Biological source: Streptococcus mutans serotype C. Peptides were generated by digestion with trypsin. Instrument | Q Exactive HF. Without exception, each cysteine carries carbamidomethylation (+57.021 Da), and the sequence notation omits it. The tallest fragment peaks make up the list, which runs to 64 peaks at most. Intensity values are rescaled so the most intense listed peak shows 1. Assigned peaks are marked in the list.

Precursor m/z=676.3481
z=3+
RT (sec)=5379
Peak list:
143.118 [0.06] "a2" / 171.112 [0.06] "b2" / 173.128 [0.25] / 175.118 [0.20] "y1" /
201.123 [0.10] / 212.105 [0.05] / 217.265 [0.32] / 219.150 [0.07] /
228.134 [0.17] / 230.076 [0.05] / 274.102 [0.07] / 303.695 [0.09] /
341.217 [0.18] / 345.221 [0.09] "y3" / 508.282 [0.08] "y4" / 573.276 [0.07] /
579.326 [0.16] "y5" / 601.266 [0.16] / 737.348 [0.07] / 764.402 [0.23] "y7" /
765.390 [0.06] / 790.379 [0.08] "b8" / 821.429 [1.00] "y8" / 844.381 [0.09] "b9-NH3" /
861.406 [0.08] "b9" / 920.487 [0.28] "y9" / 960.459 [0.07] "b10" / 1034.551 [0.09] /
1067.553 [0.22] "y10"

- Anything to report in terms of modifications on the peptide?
  The answer is no.

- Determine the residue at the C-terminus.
  Arginine (R).

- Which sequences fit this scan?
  {"VAVNYGADAVFVGGQAYGLR": "99%"}

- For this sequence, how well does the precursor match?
  The m/z should be 676.3497 in theory, so the error is -2.3 ppm.

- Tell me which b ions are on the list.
  b2, b8, b9 and b10.

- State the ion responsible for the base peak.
  What appears at m/z 821.429 is y8, namely the last 8 residues (GGQAYGLR), charge 1+.

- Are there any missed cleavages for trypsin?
  No missed cleavages.